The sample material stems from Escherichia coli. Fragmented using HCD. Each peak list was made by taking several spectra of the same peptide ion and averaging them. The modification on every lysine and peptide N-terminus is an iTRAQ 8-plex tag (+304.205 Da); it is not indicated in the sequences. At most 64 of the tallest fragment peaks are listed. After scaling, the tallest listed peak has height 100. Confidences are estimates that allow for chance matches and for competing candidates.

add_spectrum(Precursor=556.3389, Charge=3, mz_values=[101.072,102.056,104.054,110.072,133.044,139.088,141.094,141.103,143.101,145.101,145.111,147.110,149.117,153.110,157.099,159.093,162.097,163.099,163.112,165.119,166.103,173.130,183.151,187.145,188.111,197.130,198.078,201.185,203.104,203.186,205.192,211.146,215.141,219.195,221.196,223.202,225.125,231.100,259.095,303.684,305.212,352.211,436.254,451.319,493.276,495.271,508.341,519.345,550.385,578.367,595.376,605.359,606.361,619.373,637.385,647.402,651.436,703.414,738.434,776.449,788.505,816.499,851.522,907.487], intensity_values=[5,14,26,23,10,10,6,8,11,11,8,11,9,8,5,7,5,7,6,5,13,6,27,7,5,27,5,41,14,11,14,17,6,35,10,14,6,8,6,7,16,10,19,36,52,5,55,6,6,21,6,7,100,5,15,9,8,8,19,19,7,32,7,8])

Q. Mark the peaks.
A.
102.056 E immonium
104.054 M immonium
183.151 LP-28 internal
187.145 LT-28 internal
197.130 LT-18 internal
203.104 TE-28 internal
211.146 LP internal
215.141 LT internal
231.100 TE internal
305.212 whole tag
436.254 b1
451.319 y1
493.276 b2
508.341 y2
578.367 a3
606.361 b3
619.373 y3-18
637.385 y3
703.414 b4
738.434 y4
788.505 a5
816.499 b5
851.522 y5

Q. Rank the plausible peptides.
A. MGLPILTEGK
Est. probability: 99%

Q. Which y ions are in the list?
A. y1, y2, y3, y4 and y5.